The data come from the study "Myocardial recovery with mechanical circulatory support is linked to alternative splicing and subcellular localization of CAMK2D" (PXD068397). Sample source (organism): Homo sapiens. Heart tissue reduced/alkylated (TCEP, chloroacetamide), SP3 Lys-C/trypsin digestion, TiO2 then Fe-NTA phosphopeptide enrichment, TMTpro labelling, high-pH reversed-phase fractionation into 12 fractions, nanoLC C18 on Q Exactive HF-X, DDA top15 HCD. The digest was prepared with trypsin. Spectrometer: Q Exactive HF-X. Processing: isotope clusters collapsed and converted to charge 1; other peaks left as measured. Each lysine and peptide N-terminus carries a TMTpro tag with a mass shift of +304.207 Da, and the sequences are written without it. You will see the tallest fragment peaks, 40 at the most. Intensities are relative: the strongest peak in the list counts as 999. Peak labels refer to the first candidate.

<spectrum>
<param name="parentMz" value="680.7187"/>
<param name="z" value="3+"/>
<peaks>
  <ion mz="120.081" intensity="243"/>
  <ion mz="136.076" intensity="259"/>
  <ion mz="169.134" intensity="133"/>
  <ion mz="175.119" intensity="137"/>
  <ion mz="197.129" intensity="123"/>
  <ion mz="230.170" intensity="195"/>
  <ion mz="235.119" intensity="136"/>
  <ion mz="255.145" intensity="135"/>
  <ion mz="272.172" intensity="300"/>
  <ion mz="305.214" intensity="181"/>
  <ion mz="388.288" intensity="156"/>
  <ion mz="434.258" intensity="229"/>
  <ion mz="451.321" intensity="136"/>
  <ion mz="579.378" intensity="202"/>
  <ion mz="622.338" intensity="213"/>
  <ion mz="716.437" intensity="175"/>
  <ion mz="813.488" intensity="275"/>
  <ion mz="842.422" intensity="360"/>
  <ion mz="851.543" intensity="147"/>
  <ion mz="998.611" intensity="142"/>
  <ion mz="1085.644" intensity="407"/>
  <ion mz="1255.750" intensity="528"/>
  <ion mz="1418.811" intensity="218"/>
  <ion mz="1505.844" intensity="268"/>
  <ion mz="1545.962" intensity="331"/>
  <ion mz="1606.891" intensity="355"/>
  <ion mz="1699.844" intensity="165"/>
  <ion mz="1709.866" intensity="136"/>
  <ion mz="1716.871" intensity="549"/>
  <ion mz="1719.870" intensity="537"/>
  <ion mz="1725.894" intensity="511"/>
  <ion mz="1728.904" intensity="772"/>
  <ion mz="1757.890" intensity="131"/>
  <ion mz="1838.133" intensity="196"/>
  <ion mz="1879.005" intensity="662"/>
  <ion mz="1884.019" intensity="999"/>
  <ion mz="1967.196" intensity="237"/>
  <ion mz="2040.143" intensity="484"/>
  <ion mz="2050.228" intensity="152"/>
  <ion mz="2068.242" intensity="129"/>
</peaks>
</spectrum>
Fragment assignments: 175.119 = y1; 272.172 = y2; 851.543 = y4; 998.611 = y5; 1085.644 = y6; 1255.750 = y8; 1418.811 = y9; 1505.844 = y10; 1606.891 = y11; 434.258 = b1; 622.338 = b3; 842.422 = b5; 255.145 = y2-NH3; 2040.143 = p; 120.081 = immonium F; 136.076 = immonium Y; 305.214 = whole tag
Call: ETSYGLSFFKPR
Probability: 99%
Modified residues: only the fixed ones | Calculated monoisotopic mass: 2039.1337 Da | Mass error: +0.3 ppm | Bonds covered: 10 of 11 | Source protein: Sorting and assembly machinery component 50 homolog (SAMM50, Q9Y512) | Species: Homo sapiens | Measured neutral mass: 2039.134 Da | Order not fixed by the main ion series: F9-K10